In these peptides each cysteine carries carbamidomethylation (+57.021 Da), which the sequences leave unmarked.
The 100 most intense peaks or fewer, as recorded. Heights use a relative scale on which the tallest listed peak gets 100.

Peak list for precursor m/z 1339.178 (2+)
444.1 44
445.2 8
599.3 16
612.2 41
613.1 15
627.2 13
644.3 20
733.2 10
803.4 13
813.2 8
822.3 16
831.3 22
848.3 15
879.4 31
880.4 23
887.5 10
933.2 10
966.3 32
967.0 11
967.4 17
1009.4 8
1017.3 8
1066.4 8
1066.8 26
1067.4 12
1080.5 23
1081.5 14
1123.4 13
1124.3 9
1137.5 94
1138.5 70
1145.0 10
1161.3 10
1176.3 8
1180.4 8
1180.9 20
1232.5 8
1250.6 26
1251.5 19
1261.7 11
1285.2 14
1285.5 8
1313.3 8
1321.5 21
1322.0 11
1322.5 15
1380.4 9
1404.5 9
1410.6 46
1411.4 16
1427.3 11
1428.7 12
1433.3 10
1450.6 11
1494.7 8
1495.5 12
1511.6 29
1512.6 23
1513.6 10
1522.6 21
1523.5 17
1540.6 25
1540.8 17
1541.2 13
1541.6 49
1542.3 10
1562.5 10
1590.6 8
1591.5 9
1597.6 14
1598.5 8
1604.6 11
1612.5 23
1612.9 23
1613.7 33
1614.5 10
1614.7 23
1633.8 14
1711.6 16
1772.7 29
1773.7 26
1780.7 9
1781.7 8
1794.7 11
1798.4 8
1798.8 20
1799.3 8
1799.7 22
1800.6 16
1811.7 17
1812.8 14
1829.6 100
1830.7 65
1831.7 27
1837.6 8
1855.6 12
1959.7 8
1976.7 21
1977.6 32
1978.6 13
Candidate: LGFNLVGFGCTTCIGNSGPLPAPISK
Estimated probability: 99%
Also possible: n/a
Mods: only the fixed ones
Molecular formula: C119H189N31O35S2
Monoisotopic mass: 2676.3404 Da
Bonds covered: 16 of 25
Peak annotations:
y4: 444.1
y4 isotope: 445.2
y6: 612.2
y6 isotope: 613.1
b6-NH3: 627.2
b6: 644.3
y8: 822.3
b8-NH3: 831.3
b8: 848.3
y9: 879.4
y10: 966.3
y20²⁺: 1017.3
y11: 1080.5
y11 isotope: 1081.5
y12: 1137.5
y12 isotope: 1138.5
y23²⁺: 1180.4
y13-H2O: 1232.5
y13: 1250.6
y13 isotope: 1251.5
y14: 1410.6
y14 isotope: 1411.4
y15-NH3: 1494.7
y15: 1511.6
y15 isotope: 1512.6
b14-H2O: 1522.6
b14-H2O isotope: 1523.5
b14: 1540.6
b15: 1597.6
b15 isotope: 1598.5
y16: 1612.5
b16: 1711.6
y17: 1772.7
y17 isotope: 1773.7
b17-H2O: 1780.7
b17: 1798.8
y18-H2O: 1811.7
y18-H2O isotope: 1812.8
y18: 1829.6
y18 isotope: 1830.7
b18-H2O: 1837.6
b18: 1855.6
y19-NH3: 1959.7
y19: 1976.7
y19 isotope: 1977.6

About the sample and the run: Species: Rhizobium cf. leguminosarum. Recorded for this sample: material: whole cell lysate; treatment: sulfoquinovose. For digestion, trypsin was used. Recorded with CID fragmentation (instrument: LTQ Orbitrap Elite). MS2 resolution: low (0.5 m/z tolerance).